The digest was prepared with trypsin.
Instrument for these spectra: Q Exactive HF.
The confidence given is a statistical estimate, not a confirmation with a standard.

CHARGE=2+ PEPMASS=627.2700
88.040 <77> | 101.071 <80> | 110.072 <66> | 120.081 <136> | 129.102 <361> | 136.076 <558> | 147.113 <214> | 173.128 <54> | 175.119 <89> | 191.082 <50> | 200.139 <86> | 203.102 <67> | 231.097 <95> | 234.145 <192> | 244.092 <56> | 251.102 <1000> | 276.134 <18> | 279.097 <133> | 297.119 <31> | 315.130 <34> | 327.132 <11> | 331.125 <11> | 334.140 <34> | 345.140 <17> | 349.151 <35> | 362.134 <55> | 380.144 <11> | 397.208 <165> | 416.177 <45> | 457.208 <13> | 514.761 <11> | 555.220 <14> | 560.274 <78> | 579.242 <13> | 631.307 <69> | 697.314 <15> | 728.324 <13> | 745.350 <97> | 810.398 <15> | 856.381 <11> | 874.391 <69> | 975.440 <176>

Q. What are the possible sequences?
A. DYTENAYYSK
Assignment confidence: 99%
Could also be: -

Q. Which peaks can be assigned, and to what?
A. 147.113: y1, 234.145: y2, 397.208: y3, 560.274: y4, 631.307: y5, 745.350: y6, 874.391: y7, 975.440: y8, 279.097: b2, 380.144: b3, 129.102: y1-H2O, 728.324: y6-NH3, 856.381: y7-H2O, 362.134: b3-H2O, 88.040: a1, 251.102: a2, 203.102: internal-TE-CO, 231.097: internal-TE, 244.092: internal-EN, 297.119: internal-ENA-H2O, 315.130: internal-ENA, 327.132: internal-YY, 345.140: internal-TEN, 349.151: internal-NAY, 416.177: internal-TENA, 136.076: imm(Y)